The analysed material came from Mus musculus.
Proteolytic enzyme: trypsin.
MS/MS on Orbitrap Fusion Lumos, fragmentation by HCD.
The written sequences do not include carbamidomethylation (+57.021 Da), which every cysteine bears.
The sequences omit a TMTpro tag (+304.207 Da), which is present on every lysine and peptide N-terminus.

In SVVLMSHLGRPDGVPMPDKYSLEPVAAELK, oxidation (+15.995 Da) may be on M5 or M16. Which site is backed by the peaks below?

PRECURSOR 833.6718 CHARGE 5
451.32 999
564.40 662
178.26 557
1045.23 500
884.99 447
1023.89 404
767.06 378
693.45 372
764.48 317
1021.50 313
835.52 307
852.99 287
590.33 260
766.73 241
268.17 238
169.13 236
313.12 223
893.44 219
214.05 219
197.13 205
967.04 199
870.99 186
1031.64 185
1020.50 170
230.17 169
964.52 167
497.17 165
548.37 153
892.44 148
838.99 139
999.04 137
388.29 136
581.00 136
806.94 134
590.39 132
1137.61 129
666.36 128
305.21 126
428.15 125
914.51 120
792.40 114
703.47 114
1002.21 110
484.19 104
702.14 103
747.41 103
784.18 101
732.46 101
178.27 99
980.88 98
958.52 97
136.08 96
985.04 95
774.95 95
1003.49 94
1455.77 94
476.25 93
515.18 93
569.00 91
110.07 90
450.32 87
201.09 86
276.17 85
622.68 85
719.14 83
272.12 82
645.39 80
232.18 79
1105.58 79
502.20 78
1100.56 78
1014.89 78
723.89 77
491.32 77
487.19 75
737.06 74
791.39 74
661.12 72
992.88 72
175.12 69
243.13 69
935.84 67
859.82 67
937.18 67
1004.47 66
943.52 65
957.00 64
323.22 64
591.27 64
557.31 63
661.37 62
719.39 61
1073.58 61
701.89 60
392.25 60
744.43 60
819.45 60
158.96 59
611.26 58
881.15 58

b14^3 at 590.33, b12^2 at 806.94 and b14^2 at 884.99 will fit M5 but will not fit M16. The site of modification is M5; the peptide is SVVLM(ox)SHLGRPDGVPMPDKYSLEPVAAELK.

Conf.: strong, 90%
Peaks accounted for: H immonium at 110.07; Y immonium at 136.08; int. PVA at 268.17; int. DGV at 272.12; intact tag at 305.21; b1 at 392.25; y1 at 451.32; b2 at 491.32; b13^3 at 557.31; y2 at 564.40; b14^3 at 590.33; b3 at 590.39; b15^3 at 622.68; int. PDK at 645.39; b16^3 at 666.36; y3 at 693.45; b4 at 703.47; b18^3 at 737.06; y4 at 764.48; b12^2 at 806.94; y5 at 835.52; b19^3 at 881.15; b14^2 at 884.99; b21^3 at 964.52; b16^2 at 999.04; b22^3 at 1002.21; y7 at 1031.64; b23^3 at 1045.23